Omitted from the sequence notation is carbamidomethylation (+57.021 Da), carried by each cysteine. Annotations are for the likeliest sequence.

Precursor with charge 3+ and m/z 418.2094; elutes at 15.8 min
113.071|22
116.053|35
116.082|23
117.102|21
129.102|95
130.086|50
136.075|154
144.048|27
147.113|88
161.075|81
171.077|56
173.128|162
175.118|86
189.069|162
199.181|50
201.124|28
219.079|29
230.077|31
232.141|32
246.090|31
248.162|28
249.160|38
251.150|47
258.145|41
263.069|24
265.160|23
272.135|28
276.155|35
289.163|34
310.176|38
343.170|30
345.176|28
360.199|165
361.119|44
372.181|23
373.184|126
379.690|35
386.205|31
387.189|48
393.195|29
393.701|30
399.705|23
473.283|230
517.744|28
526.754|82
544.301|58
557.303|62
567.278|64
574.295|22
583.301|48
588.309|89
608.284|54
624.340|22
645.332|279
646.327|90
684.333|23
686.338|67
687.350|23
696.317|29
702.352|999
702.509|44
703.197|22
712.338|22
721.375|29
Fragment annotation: 147.113 -> y1 +K, 276.155 -> y2 +E, 567.278 -> y4 +YQ, 696.317 -> y5 +E, 526.754 -> y8++ +RAE, 583.301 -> y9++ +L, 201.124 -> b2 +SL, 557.303 -> b5 +RAE, 686.338 -> b6 +E, 129.102 -> y1-H2O, 130.086 -> y1-NH3, 258.145 -> y2-H2O, 386.205 -> y3-H2O, 387.189 -> y3-NH3, 517.744 -> y8-H2O++, 574.295 -> y9-H2O++, 173.128 -> a2, 136.075 -> immonium Y
Potential peptides:
#1 SLRAEEYQEK (prob. 99%)
Modifications: none | Bond coverage: 6 of 9 | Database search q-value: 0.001 | Protein match: N-terminal kinase-like protein (Scyl1, Q9EQC5) | Position in protein: 340-349 | Protein's organism: Mus musculus | Residues whose order the peaks leave open: R3-E5, Y7-Q8

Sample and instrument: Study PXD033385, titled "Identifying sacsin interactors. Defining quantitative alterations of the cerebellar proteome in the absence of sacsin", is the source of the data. Organisms in this study: Homo sapiens and Mus musculus. Experimental condition: strain: C57BL/6; material: cerebellum; genotype: Sacs knockout; extract: whole tissue lysate (8 M urea); method: Orbitrap Exploris 480. Cleavage enzyme: trypsin. Fragmented by HCD.